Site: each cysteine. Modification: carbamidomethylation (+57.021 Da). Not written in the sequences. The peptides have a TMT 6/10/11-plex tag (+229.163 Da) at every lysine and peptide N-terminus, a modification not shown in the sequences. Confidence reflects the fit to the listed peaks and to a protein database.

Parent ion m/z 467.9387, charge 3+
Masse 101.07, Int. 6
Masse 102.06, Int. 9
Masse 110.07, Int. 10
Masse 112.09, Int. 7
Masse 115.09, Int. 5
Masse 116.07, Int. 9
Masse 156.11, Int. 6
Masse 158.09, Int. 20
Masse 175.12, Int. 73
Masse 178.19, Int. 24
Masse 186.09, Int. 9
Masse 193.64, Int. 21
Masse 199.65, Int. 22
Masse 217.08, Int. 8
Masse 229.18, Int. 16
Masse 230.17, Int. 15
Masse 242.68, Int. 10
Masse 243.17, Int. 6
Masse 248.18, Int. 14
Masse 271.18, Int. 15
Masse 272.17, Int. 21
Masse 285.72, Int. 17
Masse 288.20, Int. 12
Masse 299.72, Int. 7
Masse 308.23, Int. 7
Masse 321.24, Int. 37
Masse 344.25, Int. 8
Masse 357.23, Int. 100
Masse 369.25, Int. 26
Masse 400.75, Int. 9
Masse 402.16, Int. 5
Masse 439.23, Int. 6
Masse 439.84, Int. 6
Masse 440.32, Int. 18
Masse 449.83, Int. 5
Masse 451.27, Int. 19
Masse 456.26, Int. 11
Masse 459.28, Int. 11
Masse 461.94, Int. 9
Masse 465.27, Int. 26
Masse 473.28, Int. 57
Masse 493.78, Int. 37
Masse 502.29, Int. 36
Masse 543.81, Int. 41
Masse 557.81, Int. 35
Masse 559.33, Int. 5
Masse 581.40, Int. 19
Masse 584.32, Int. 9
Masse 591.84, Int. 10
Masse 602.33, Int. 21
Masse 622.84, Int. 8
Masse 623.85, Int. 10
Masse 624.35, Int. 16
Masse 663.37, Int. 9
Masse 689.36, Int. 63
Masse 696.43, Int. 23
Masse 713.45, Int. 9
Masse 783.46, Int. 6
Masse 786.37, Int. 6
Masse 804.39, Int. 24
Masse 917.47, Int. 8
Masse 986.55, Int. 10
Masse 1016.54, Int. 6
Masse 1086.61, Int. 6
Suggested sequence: RVLDSEGQLR [very strong, 99%]
Chemical formula: C56[13C]4H105N18[15N]O19
Calculated mass: 1400.7939 Da
Error: +0.3 ppm
Explained intensity: 61%
Bonds covered: 9 of 9
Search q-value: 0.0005
Protein: EMILIN-1 (EMILIN1, Q9Y6C2)
Residues: 503-512
Species: Homo sapiens
Order taken from the database: none
Ion assignments: 357.23 (b4 2+), 175.12 (y1), 689.36 (y6), 473.28 (y4), 493.78 (b7 2+), 557.81 (b8 2+), 465.27 (b6 2+), 804.39 (y7), 696.43 (b4-NH3), 193.64 (b1 2+), 602.33 (y5), 158.09 (y1-NH3), 581.40 (b3-NH3), 271.18 (y2-NH3), 230.17 (whole tag), 288.20 (y2), 456.26 (y4-NH3), 986.55 (b7), 461.94 (p-H2O 3+), 400.75 (b5 2+), 584.32 (y5-H2O), 713.45 (b4), 186.09 (int. GQ), 102.06 (immonium E), 217.08 (int. SE), 917.47 (y8), 112.09 (immonium R-NH3), 299.72 (b3 2+), 783.46 (b5-NH3), 243.17 (b2 2+), 786.37 (y7-H2O), 101.07 (immonium Q), 1016.54 (y9), 402.16 (int. SEGQ)

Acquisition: In terms of species, the sample is from Homo sapiens. Digest: trypsin. For these measurements the instrument was Q Exactive and fragmentation was done by HCD.